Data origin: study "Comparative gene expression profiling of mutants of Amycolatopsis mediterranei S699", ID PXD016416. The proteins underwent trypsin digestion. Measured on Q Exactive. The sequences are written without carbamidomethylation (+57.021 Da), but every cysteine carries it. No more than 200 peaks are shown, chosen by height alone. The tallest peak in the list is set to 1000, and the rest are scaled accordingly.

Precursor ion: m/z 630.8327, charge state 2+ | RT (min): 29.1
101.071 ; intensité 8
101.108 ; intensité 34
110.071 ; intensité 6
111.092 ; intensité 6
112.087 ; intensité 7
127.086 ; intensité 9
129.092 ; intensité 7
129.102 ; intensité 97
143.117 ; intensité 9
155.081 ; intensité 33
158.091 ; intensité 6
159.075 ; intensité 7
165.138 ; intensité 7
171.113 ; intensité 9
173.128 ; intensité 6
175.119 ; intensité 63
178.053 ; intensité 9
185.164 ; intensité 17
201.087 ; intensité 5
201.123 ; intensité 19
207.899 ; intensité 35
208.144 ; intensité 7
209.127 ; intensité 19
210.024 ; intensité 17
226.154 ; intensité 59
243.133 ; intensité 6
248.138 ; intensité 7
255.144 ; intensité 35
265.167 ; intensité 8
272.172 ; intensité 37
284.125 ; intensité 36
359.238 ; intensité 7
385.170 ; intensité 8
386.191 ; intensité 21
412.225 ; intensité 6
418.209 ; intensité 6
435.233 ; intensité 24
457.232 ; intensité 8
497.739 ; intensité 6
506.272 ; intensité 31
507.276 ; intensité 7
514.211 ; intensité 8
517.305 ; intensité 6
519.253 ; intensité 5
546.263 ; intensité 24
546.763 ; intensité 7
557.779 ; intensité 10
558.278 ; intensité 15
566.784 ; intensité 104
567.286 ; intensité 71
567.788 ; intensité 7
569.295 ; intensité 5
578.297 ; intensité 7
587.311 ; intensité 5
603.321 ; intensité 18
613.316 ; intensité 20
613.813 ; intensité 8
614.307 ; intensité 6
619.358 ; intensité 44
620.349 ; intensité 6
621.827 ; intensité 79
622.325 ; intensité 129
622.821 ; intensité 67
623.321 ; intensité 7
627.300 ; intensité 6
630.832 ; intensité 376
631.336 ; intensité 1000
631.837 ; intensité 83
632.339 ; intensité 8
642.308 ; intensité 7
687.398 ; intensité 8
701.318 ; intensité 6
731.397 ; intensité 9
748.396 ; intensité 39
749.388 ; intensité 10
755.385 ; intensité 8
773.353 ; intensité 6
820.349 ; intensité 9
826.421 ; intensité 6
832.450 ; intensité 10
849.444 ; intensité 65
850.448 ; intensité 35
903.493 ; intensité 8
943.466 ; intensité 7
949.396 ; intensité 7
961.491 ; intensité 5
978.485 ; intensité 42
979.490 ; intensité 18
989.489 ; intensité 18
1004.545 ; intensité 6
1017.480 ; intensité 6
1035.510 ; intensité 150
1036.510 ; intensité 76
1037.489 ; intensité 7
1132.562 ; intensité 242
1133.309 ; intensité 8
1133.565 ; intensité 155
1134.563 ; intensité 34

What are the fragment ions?
a1 = 101.108, imm R-NH3 = 112.087, int. PG-CO = 127.086, int. PG = 155.081, y1-NH3 = 158.091, y1 = 175.119, b2-H2O = 208.144, b2-NH3 = 209.127, b2 = 226.154, int. EL = 243.133, y2-NH3 = 255.144, b3-H2O = 265.167, y2 = 272.172, int. PGE = 284.125, int. PGET = 385.170, y3-NH3 = 418.209, y3 = 435.233, y4 = 506.272, y4 13C = 507.276, int. PGETE = 514.211, y10-H2O²⁺ = 557.779, y10-NH3²⁺ = 558.278, y10²⁺ = 566.784, y10²⁺ 13C = 567.286, y10²⁺ 13C2 = 567.788, y5 = 619.358, precursor-H2O²⁺ = 621.827, precursor-NH3²⁺ = 622.325, precursor-NH3²⁺ 13C = 622.821, precursor-NH3²⁺ 13C2 = 623.321, int. PGETEL = 627.300, precursor²⁺ = 630.832, b6 = 642.308, y6 = 748.396, b7 = 755.385, b8 = 826.421, y7 = 849.444, y7 13C = 850.448, a9 = 961.491, y8 = 978.485, y8 13C = 979.490, b9 = 989.489, y9 = 1035.510, y9 13C = 1036.510, y10 = 1132.562, y10 13C = 1133.565, y10 13C2 = 1134.563

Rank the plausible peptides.
KPGETELAYPR, probability 99%

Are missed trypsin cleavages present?
Zero.

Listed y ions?
y1, y2, y3, y4, y5, y6, y7, y8, y9 and y10.